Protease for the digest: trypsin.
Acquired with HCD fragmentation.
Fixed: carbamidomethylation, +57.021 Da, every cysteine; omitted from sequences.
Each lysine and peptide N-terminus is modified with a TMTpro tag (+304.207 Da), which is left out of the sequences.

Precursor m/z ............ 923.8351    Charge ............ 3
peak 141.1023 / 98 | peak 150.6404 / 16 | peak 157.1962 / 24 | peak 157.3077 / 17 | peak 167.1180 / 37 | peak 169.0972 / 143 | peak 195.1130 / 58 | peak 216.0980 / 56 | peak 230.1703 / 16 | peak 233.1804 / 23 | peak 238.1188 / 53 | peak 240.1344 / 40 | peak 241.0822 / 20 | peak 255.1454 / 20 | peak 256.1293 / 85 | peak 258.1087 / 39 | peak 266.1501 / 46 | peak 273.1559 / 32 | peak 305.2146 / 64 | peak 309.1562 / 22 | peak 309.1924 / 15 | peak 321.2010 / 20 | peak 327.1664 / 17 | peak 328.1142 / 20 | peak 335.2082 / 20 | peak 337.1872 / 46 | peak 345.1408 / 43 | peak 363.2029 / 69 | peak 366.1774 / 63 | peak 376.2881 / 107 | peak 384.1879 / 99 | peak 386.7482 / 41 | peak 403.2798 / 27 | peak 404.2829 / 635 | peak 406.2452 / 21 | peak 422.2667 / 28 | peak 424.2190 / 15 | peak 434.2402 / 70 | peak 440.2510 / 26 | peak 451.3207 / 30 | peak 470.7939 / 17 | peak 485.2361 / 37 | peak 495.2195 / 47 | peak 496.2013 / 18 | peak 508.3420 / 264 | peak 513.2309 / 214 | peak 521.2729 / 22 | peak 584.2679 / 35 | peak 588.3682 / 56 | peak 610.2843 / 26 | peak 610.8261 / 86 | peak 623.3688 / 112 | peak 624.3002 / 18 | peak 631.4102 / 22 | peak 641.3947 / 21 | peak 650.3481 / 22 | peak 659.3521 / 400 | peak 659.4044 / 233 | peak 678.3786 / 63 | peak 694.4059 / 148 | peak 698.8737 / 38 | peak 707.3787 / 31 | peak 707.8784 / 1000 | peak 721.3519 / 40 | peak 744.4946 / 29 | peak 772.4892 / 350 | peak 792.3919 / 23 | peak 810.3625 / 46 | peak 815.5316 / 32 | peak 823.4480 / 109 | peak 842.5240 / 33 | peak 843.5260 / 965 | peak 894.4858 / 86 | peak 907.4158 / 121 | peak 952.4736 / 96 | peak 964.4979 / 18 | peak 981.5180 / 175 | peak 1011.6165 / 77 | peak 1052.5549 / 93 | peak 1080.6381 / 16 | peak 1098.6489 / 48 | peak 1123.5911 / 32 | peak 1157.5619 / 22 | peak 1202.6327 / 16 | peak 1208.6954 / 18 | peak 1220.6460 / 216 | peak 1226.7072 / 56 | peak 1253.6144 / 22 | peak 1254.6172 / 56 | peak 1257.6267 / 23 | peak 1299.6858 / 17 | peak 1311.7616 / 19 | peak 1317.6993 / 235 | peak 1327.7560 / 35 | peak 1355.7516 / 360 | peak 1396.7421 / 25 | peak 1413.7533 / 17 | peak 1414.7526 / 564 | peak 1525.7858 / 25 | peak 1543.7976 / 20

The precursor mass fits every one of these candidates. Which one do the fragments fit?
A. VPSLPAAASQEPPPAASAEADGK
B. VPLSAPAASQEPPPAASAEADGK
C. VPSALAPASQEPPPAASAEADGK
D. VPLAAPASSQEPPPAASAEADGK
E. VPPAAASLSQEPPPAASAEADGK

Option: C; peptide: VPSALAPASQEPPPAASAEADGK. The number of matched b and y ions is 22 for A, 22 for B, 25 for C, 21 for D and 21 for E.

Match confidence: 0.99
Ions assigned: 451.3207 = y1 | 508.3420 = y2 | 623.3688 = y3 | 694.4059 = y4 | 823.4480 = y5 | 894.4858 = y6 | 981.5180 = y7 | 1052.5549 = y8 | 1123.5911 = y9 | 1220.6460 = y10 | 610.8261 = y10(2+) | 1317.6993 = y11 | 659.3521 = y11(2+) | 1414.7526 = y12 | 707.8784 = y12(2+) | 1543.7976 = y13 | 404.2829 = b1 | 588.3682 = b3 | 659.4044 = b4 | 772.4892 = b5 | 843.5260 = b6 | 1011.6165 = b8 | 1098.6489 = b9 | 1226.7072 = b10 | 1355.7516 = b11 | 964.4979 = y7-17 | 1202.6327 = y10-18 | 1299.6858 = y11-18 | 650.3481 = y11-18(2+) | 1396.7421 = y12-18 | 698.8737 = y12-18(2+) | 1525.7858 = y13-18 | 641.3947 = b4-18 | 1080.6381 = b9-18 | 1208.6954 = b10-18 | 376.2881 = a1 | 631.4102 = a4 | 744.4946 = a5 | 815.5316 = a6 | 1327.7560 = a11 | 141.1023 = internal AP-28 | 167.1180 = internal PP-28 | 169.0972 = internal AP | 195.1130 = internal PP | 216.0980 = internal SQ | 238.1188 = internal PSA-18 | 240.1344 = internal APA | 256.1293 = internal PSA | 258.1087 = internal QE | 266.1501 = internal PPA | 327.1664 = internal APAS | 337.1872 = internal PPAA | 345.1408 = internal SQE | 363.2029 = internal PPPA | 384.1879 = internal PASQ | 424.2190 = internal PPAAS | 434.2402 = internal PPPAA | 440.2510 = internal PSALA | 513.2309 = internal PASQE | 521.2729 = internal PPPAAS | 610.2843 = internal PASQEP | 305.2146 = whole tag